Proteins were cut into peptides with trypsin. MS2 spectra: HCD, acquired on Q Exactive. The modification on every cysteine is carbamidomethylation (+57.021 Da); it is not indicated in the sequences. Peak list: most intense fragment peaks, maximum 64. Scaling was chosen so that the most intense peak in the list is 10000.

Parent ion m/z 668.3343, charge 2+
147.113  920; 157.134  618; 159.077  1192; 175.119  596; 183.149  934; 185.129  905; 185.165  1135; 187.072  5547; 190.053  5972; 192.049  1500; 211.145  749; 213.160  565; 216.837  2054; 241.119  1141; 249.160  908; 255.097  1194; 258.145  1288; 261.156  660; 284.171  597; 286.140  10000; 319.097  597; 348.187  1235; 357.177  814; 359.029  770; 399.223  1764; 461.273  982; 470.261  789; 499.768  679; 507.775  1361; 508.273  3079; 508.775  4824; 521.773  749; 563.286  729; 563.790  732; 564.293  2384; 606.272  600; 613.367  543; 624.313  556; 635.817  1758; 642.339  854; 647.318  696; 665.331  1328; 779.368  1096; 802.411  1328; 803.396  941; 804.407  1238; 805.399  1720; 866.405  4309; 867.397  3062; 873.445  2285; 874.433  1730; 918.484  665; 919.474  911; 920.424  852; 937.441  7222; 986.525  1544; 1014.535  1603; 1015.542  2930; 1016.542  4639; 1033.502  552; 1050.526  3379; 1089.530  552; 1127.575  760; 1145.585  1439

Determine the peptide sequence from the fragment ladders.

Precursor m/z = 668.3343, charge = 2+, neutral mass = 1334.654 Da.

From the C-terminus, the y series, with water plus one proton (19.018) as its origin:
y1 147.113: +128.095 = K
y2 261.156: +114.043 = N
y3 348.187: +87.031 = S
y4 461.273: +113.086 = L/I
y6 665.331: +204.058 = a gap that fits G + M(+15.99) (order open)
y7 779.368: +114.037 = N
y8 866.405: +87.037 = S
y9 937.441: +71.036 = A
y10 1050.526: +113.085 = L/I
The whole peptide (MH+) lies 285.14 above the last y ion, matching a gap that fits E + R, or V + W (order open)

From the N-terminus, the b series, with one proton (1.007) as its origin:
b? 187.072: +186.065 = a gap that fits W, or A + D, or E + G (order open)
b? 286.140: +99.068 = V
b? 399.223: +113.083 = L/I
b? 470.261: +71.038 = A

Combined: <186.065>VLASN<204.058>LSNK. These steps give only the mass of each gap. L stands for leucine or isoleucine, which have the same mass.

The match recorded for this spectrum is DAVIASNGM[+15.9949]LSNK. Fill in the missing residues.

186.065 = DA (calculated 186.064)
204.058 = GM[+15.9949] (calculated 204.057)
Calculated mass 1334.650 Da; observed 1334.654 Da.

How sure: 99%
Peak assignments:
y1	147.113
a2	159.077
b2	187.072
a3	258.145
y2	261.156
b3	286.140
y3	348.187
b4	399.223
y4	461.273
b5	470.261
y6-H2O	647.318
y6	665.331
y7	779.368
y8-CH4SO	802.411
y8	866.405
y9-CH4SO	873.445
y9-NH3	920.424
y9	937.441
y10-CH4SO	986.525
y10-NH3	1033.502
y10	1050.526